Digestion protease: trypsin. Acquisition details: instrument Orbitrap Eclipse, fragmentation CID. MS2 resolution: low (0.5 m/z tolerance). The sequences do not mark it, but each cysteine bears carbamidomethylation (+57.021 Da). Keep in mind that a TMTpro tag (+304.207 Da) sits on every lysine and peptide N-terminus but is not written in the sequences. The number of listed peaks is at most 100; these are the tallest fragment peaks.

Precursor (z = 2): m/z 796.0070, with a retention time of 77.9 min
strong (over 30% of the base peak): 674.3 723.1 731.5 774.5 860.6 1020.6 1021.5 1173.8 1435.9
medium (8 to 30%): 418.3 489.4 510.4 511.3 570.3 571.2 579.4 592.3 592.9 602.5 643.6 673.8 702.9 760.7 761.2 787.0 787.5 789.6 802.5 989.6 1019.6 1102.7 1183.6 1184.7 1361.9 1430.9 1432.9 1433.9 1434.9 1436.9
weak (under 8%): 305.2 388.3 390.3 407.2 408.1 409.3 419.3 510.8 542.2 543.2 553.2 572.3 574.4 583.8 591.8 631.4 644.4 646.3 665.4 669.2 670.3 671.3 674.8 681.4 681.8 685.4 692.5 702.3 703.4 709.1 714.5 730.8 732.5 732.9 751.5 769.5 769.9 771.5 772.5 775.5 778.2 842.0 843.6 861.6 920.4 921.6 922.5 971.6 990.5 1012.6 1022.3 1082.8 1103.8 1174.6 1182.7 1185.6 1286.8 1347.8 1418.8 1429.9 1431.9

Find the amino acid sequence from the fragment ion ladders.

The precursor is at m/z 796.0070, its charge is 2+, and its neutral mass is 1589.999 Da.

y series from the C-terminal end, starting value H2O + H+ (19.018):
y2 579.4: +560.4 = possibly K(+304.21) + Q
y3 692.5: +113.1 = L/I
y4 789.6: +97.1 = P
y5 860.6: +71.0 = A
y6 989.6: +129.0 = E
y7 1102.7: +113.1 = L/I
y8 1173.8: +71.1 = A
The whole peptide (MH+) lies 417.2 above the last y ion, matching L/I with the terminal +304.21

The b series goes from the N-terminus, and its starting value is a proton (1.007):
b1 418.3: +417.3 = L/I with the terminal +304.21
b2 489.4: +71.1 = A
b3 602.5: +113.1 = L/I
b4 731.5: +129.0 = E
b5 802.5: +71.0 = A
b7 1012.6: +210.1 = possibly L/I + P
Subtracting water and the last b ion from MH+: 560.4 = possibly K(+304.21) + Q

Result: LALEAPL<560.4>, incomplete where a mass is shown. I and L are not distinguished.

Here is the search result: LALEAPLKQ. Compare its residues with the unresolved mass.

- K[TMTpro]Q: calculated 560.361, observed 560.4
Peptide mass: 1590.000 Da (calculated).

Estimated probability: 99%
Peak assignments: {"390.3": "a1", "418.3": "b1", "419.3": "b1 13C", "489.4": "b2", "574.4": "a3", "579.4": "y2", "602.5": "b3", "692.5": "y3", "723.1": "b8++", "731.5": "b4", "732.5": "b4 13C", "772.5": "y4-NH3", "787.0": "p-H2O++", "789.6": "y4", "802.5": "b5", "843.6": "y5-NH3", "860.6": "y5", "861.6": "y5 13C", "971.6": "y6-H2O", "989.6": "y6", "990.5": "y6 13C", "1012.6": "b7", "1102.7": "y7", "1103.8": "y7 13C", "1173.8": "y8", "1174.6": "y8 13C"}